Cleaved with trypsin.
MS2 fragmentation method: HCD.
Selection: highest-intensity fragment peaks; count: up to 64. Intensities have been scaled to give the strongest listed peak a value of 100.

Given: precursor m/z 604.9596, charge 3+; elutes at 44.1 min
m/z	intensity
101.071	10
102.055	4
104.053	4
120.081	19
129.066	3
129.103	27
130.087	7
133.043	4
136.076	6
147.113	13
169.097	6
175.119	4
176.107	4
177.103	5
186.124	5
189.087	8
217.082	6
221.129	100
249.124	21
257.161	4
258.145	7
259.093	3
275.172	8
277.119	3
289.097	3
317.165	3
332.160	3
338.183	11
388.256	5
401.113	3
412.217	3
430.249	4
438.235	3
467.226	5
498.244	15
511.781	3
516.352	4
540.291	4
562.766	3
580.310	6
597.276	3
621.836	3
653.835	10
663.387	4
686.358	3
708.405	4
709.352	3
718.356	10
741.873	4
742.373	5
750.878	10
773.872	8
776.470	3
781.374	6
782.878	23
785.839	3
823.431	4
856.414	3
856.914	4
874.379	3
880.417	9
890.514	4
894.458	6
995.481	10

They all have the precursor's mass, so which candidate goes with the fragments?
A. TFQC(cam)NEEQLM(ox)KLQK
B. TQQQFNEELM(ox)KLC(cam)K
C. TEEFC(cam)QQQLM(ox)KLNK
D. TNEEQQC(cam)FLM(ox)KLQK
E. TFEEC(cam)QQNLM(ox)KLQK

Option E: TFEEC(cam)QQNLM(ox)KLQK. Matched ions (b and y): 9 for A, 2 for B, 4 for C, 7 for D and 12 for E.

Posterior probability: 99%
Peak assignments:
- 147.113: y1
- 275.172: y2
- 388.256: y3
- 516.352: y4
- 663.387: y5
- 776.470: y6
- 890.514: y7
- 653.835: y10(2+)
- 718.356: y11(2+)
- 782.878: y12(2+)
- 856.414: y13(2+)
- 249.124: b2
- 129.103: y1-H2O
- 130.087: y1-NH3
- 257.161: y2-H2O
- 258.145: y2-NH3
- 621.836: y10-CH4SO(2+)
- 686.358: y11-CH4SO(2+)
- 709.352: y11-H2O(2+)
- 750.878: y12-CH4SO(2+)
- 773.872: y12-H2O(2+)
- 221.129: a2
- 259.093: internal EE
- 277.119: internal FE
- 289.097: internal C(cam)Q
- 101.071: immonium Q
- 102.055: immonium E
- 104.053: immonium M
- 120.081: immonium F
- 133.043: immonium C(cam)
- 856.914: y13(2+) M+1
Likely also present: MGKIDIDYQK [z=2] - b3 317.165, b4 430.249, y3 438.235, y6 781.374, y7 894.458